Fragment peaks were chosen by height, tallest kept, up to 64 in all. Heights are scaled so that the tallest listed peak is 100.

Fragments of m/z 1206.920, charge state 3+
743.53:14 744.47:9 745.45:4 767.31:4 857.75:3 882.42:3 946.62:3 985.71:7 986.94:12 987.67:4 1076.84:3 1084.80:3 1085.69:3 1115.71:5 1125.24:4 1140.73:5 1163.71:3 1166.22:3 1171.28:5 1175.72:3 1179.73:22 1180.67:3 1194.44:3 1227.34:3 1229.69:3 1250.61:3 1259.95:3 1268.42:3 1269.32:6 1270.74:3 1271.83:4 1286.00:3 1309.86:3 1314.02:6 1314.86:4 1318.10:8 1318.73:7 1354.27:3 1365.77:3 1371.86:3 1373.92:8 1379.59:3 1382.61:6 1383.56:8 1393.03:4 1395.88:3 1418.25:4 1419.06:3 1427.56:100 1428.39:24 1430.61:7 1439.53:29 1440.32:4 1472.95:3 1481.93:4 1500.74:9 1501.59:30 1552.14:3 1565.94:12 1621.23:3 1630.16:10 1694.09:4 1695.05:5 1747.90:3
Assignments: 743.53 y7, 1084.80 y10 +VEL, 1270.74 y11 +W, 1371.86 y12 +T, 986.94 y18²⁺, 767.31 b6, 1318.10 b23²⁺, 1501.59 y13-NH3, 1500.74 y13-H2O or y27²⁺
Leading candidate: TMEEEFPEGLVFTHPEGGLFTWVELPSNLNAK [fairly confident]
Calculated mass: 3617.7388 Da
Explained intensity: 18%
Precursor neutral mass: 3617.738 Da
Stretches of unproven order: T1-F6, P7-H14, P15-F20, E24-L25, P26-K32

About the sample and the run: Taxonomy: Clostridioides difficile 630. Sample details: strain: 630Δerm; material: cells; extract: cytosolic protein fraction; medium: brain heart infusion (BHI) complex medium; time: late exponential phase; internal standard: 15N-labelled cells grown on 15N-CDCM. enzyme=trypsin. The measurements used LTQ Orbitrap Velos as the mass spectrometer and CID for fragmentation. Fragment m/z values are accurate only to about 0.5.